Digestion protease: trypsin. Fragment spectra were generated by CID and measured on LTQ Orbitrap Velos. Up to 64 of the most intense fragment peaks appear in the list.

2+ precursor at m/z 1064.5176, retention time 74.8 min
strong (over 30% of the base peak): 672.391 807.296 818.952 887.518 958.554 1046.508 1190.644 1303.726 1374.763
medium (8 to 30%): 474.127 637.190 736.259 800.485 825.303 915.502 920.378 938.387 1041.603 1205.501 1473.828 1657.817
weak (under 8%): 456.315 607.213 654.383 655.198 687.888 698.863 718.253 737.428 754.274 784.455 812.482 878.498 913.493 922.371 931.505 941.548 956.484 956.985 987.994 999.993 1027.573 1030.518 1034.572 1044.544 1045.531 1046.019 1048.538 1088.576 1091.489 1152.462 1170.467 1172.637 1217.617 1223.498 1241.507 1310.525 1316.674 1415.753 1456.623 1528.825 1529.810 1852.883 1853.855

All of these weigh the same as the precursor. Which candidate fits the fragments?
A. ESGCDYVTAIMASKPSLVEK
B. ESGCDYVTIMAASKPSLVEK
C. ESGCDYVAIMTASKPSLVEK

Option C. A count of matched b and y ions gives 17 for A, 17 for B and 21 for C.

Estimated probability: 0.99
Assignments:
y11+: 1190.644
y6+: 672.391
y13+: 1374.763
b8-H2O+: 807.296
y8+: 887.518
y15++: 818.952
y9+: 958.554
y12+: 1303.726
b9-H2O+: 920.378
b7-H2O+: 736.259
y7+: 800.485
b9+: 938.387
b6-H2O+: 637.190
y10-H2O+: 1041.603
y14+: 1473.828
b8+: 825.303
b5-H2O+: 474.127
y18++ isotope: 956.985
y19++: 999.993
b7+: 754.274
b12-H2O+: 1223.498
b11-H2O+: 1152.462
y11-H2O+: 1172.637
b14+: 1456.623
b18+: 1852.883
y18++: 956.484
y6-H2O+: 654.383
b12+: 1241.507
y13++: 687.888
b6+: 655.198
b13-H2O+: 1310.525
b11+: 1170.467
y14++: 737.428